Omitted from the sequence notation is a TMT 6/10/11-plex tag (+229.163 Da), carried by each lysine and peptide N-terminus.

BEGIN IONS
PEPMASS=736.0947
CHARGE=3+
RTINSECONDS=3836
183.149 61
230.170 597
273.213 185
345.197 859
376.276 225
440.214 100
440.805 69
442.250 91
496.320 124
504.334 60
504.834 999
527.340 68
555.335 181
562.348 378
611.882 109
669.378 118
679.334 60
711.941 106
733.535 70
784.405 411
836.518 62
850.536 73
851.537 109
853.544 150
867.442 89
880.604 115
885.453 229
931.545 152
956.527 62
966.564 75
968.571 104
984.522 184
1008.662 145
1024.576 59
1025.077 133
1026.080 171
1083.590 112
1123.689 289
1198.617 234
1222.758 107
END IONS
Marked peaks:
tag ion: 230.170
b1: 345.197
y1: 376.276
int(PLND): 440.214
y3 2+: 440.805
b2: 442.250
y4-NH3 2+: 496.320
y4 2+: 504.834
a3: 527.340
b3: 555.335
y5 2+: 562.348
y6 2+: 611.882
b4: 669.378
y8 2+: 711.941
y2: 733.535
b5: 784.405
b6-H2O: 867.442
y3: 880.604
b6: 885.453
y12 2+: 931.545
a7: 956.527
b7: 984.522
y4: 1008.662
b8: 1083.590
y5: 1123.689
b9: 1198.617
y6: 1222.758
Peptide call: DPLNDTVVDQFKK
Conf.: 99%
Modifications: only the fixed ones
Theoretical neutral mass: 2205.2614 Da
Mass error: +0.4 ppm
Share of listed intensity explained: 83%
Cleavages seen: 12 of 12
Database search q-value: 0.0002
Neutral mass: 2205.262 Da
Residues the ladder does not order: none

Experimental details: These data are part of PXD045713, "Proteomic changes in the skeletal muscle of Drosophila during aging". organism=Drosophila melanogaster. Sample details: run type: fraction series; strain: w1118; material: thorax (skeletal muscle), male; mixed conditions: age 1 week and 8 weeks; fraction: 15. The protease used was trypsin. Measured on Orbitrap Fusion (HCD).